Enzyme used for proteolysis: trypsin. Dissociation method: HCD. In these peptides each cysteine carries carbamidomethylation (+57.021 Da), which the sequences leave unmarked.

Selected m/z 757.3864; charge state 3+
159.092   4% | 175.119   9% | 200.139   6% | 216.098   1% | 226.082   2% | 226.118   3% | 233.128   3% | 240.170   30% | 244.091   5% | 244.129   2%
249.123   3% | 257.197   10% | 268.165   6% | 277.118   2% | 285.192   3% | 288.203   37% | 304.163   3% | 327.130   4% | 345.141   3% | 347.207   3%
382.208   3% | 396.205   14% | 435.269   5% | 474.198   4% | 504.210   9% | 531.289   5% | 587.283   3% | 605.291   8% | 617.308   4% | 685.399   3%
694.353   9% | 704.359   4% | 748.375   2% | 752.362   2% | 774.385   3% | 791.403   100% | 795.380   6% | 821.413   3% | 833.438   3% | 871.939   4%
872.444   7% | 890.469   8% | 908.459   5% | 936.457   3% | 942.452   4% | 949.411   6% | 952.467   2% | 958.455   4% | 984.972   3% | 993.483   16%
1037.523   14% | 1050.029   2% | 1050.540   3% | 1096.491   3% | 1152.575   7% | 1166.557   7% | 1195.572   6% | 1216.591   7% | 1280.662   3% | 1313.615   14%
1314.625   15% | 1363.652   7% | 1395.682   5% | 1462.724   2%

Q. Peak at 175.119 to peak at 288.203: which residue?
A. The difference is 113.084, which corresponds to leucine or isoleucine (L/I), residue mass 113.084.

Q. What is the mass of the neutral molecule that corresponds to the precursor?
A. It comes to 2269.137 Da, via (m/z − 1.00728) × 3.

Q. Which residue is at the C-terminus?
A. R, that is, arginine.

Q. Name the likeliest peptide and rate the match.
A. (carb)-KINETFVDKDFVPYQDIR
Confidence: 99%

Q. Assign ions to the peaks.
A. 175.119 y1 | 288.203 y2 | 531.289 y4 | 694.353 y5 | 791.403 y6 | 396.205 y6^2+ | 890.469 y7 | 1152.575 y9 | 1280.662 y10 | 1395.682 y11 | 821.413 y13^2+ | 871.939 y14^2+ | 936.457 y15^2+ | 993.483 y16^2+ | 1050.029 y17^2+ | 285.192 b2 | 617.308 b10^2+ | 774.385 y6-17 | 984.972 y16-17^2+ | 268.165 b2-17 | 382.208 b3-17 | 1216.591 b10-17 | 1363.652 b11-17 | 1462.724 b12-17 | 257.197 a2 | 216.098 NE-28 internal | 226.082 NE-18 internal | 244.091 NE internal | 244.129 DK internal | 249.123 TF internal | 327.130 NET-18 internal | 345.141 NET internal | 504.210 PYQD internal | 872.444 y14^2+ 13C

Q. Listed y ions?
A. y1, y2, y4, y5, y6, y7, y9, y10, y11, y13, y14, y15, y16 and y17.